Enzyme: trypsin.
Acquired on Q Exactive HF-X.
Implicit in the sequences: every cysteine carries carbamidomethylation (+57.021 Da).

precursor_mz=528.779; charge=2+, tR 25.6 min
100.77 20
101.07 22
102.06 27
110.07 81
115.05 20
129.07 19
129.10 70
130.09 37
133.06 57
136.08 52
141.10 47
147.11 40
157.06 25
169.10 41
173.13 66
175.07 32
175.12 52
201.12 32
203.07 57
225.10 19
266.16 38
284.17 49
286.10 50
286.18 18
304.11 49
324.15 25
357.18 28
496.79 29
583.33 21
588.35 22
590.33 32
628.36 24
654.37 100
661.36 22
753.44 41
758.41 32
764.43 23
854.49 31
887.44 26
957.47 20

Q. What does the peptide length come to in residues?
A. Number of residues: 9.

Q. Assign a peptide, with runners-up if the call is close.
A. {"SDTVALWHK": "99%"}

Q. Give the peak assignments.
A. {"y1": 147.11, "y2": 284.17, "y4": 583.33, "y5": 654.37, "y6": 753.44, "y7": 854.49, "b2": 203.07, "b3": 304.11, "y1-H2O": 129.10, "y1-NH3": 130.09, "y2-H2O": 266.16, "b3-H2O": 286.10, "a2": 175.07, "immonium H": 110.07}

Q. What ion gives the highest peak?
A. At m/z 654.37 the ion is y5, which denotes the last 5 residues (ALWHK), charge 1+.

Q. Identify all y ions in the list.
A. y1, y2, y4, y5, y6 and y7.